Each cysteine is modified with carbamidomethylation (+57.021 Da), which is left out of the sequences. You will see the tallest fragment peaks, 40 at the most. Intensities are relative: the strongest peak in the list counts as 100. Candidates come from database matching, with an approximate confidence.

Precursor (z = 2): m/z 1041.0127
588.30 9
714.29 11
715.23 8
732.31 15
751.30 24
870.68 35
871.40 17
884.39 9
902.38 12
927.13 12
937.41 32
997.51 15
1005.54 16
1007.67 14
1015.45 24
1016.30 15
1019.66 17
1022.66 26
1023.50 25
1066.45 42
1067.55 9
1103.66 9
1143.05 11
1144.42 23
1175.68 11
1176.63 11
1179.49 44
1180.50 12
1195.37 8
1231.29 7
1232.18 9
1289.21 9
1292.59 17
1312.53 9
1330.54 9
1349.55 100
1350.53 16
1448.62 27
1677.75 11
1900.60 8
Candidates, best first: {"GSCVTQVGLLESVYEMFR[Label:13C(6)]": "very strong"}
PTMs: a heavy SILAC label on R18
Formula: C84[13C]6H143N23O29S2
Calculated monoisotopic mass: 2080.0065 Da
Precursor mass error: +2.1 ppm
Share of listed intensity explained: 66%
Backbone bonds with an ion: 9 of 17
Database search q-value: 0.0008
Species: Homo sapiens
Order taken from the database: G1-V4, T5-Q6, S12-V13, E15-R18
Ion assignments: 1349.55 (y11); 1179.49 (y9); 1066.45 (y8); 937.41 (y7); 1448.62 (y12); 751.30 (y5); 1015.45 (b10); 1144.42 (b11); 1292.59 (y10); 1350.53 (y11 iso1); 997.51 (b10-H2O); 1016.30 (b10 iso1); 732.31 (b7); 902.38 (b9); 1180.50 (y9 iso1); 1677.75 (y14); 714.29 (b7-H2O); 1067.55 (y8 iso1); 884.39 (b9-H2O); 1330.54 (b13); 588.30 (y4); 1312.53 (b13-H2O)

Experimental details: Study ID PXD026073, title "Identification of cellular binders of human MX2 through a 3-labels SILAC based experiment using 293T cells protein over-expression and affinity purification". Taxon: Homo sapiens. The proteins underwent trypsin digestion. Source instrument: LTQ Orbitrap Velos. Fragments were measured at unit resolution, so match them within 0.5 m/z.